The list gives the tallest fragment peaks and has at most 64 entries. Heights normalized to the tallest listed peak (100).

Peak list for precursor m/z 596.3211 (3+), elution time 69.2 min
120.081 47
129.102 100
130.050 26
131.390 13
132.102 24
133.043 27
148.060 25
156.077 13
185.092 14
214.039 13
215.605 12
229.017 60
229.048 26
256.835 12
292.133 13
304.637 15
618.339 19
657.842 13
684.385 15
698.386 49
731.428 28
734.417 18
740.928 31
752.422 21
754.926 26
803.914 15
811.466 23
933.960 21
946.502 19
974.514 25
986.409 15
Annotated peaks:
- 132.102: y(1)
- 292.133: y(2)
- 618.339: y(5)
- 731.428: y(6)
- 974.514: y(8)
- 133.043: immonium C(cam)
Top candidate: KNVQLTENEIRGLC(+57.02)L (0.90)
Monoisotopic mass: 1785.9407 Da | Precursor mass error: +0.4 ppm | Share of listed intensity explained: 18% | Backbone bonds with an ion: 5 of 14 | Protein: Serine/threonine-protein phosphatase PP1-alpha catalytic subunit (PPP1CA, P62136) | Species: Homo sapiens | Measured neutral mass: 1785.941 Da | Residues the ladder does not order: K1-E7, N8-E9, R11-L13

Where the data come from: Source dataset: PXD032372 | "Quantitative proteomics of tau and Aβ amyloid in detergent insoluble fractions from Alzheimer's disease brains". Derived from Homo sapiens. Experimental condition: material: frontal cortex; clinical group: Alzheimer's disease. Proteolysis was carried out with Lys-N. The fragmentation method was HCD, and the measurements were made on Orbitrap Eclipse.